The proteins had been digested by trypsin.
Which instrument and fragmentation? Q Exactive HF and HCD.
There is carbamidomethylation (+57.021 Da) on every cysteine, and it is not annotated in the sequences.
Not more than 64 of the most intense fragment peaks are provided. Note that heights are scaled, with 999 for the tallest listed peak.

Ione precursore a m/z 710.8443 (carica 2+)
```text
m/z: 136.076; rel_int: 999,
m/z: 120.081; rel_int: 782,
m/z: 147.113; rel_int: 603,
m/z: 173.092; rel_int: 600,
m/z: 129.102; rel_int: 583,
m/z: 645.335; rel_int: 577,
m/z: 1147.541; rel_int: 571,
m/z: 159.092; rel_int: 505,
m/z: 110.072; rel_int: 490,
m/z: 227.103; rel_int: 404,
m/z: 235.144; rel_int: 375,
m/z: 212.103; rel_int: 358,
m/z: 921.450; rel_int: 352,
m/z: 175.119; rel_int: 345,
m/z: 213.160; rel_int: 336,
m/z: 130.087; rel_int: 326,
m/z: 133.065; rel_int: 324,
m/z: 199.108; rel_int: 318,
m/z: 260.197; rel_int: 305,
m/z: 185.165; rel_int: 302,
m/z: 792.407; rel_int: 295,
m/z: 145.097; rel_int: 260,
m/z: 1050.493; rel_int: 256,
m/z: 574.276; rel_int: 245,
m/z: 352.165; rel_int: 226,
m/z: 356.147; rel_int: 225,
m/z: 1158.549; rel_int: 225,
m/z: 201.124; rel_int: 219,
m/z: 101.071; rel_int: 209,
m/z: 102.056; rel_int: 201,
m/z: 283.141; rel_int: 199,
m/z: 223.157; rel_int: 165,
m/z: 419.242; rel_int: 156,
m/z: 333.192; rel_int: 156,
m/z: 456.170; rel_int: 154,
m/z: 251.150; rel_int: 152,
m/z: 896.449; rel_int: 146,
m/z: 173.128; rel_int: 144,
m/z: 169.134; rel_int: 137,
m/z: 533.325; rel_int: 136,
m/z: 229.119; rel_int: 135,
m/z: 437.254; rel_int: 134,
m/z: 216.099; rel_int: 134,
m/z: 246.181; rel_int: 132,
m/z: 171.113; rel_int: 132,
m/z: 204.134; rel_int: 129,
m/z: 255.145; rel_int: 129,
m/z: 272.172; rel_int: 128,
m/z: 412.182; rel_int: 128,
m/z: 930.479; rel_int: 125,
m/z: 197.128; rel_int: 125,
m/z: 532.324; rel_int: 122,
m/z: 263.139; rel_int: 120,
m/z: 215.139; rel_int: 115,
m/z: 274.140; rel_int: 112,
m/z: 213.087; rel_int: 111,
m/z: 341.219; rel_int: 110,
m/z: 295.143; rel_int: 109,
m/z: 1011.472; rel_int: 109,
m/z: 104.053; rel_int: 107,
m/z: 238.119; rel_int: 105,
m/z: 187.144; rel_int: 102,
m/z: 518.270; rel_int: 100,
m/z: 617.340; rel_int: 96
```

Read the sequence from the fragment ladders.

Charge 2+ and m/z 710.8443 put the neutral mass of the precursor at 1419.674 Da.

From a start of water plus a proton (19.018), the y ions read from the C-terminal end:
y1 175.119: +156.101 = R
y2 272.172: +97.053 = P
y3 419.242: +147.070 = F
y5 645.335: +226.093 = possibly E + P
y6 792.407: +147.072 = F
y7 921.450: +129.043 = E
y8 1050.493: +129.043 = E
y9 1147.541: +97.048 = P
MH+ exceeds the last y ion by 273.14, corresponding to a stretch that the mass alone does not identify

b series, N-terminal residue first, counted from a proton (1.007):
b2 173.092: +172.085 = possibly A + T
b3 274.140: +101.048 = T

Partial sequence: [172.085]TPEEF[226.093]FPR.

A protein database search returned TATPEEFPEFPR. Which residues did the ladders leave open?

172.085 = TA (calculated 172.085)
226.093 = PE (calculated 226.095)
Calculated mass 1419.667 Da; observed 1419.674 Da.

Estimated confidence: very high
Assignments:
immonium E 102.056
immonium F 120.081
a2 145.097
b2 173.092
y1 175.119
y2-NH3 255.145
y2 272.172
b3 274.140
internal PEE 356.147
y3 419.242
y9++ 574.276
y5 645.335
y6 792.407
y7 921.450
y8 1050.493
y9 1147.541